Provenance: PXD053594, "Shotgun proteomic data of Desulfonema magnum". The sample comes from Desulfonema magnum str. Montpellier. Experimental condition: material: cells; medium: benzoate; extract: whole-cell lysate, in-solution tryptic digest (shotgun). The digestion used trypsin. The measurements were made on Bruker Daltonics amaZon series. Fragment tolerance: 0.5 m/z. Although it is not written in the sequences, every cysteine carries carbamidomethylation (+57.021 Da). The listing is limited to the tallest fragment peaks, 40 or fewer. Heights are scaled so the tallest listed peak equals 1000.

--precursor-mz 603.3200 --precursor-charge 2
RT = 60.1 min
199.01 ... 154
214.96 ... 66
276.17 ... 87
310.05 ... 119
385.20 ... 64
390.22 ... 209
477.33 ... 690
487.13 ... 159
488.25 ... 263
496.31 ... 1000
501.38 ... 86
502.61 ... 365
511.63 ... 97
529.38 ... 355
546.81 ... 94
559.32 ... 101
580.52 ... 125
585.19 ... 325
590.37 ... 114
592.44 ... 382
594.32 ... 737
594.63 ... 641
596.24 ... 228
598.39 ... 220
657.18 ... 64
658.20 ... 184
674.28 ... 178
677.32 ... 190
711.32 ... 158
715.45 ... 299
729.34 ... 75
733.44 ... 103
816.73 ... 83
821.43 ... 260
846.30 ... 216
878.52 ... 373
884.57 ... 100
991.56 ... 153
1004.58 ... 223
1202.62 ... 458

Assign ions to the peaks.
{"y2+": 276.17, "y3+": 390.22, "y4+": 477.33, "y5+": 590.37, "y6+": 677.32, "y8+": 821.43, "y9+": 878.52, "y10+": 991.56, "y10++": 496.31, "y11++": 546.81, "b4+": 385.20, "b6+": 529.38, "b8+": 729.34, "b7-H2O+": 598.39, "a6+": 501.38, "precursor-H2O++": 594.32}

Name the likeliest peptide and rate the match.
LTIGGSSISNTR
Posterior probability: 99%

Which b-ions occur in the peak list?
b4, b6 and b8.

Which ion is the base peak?
The signal at m/z 496.31 is annotated y10++: the last 10 residues (IGGSSISNTR), charge 2+.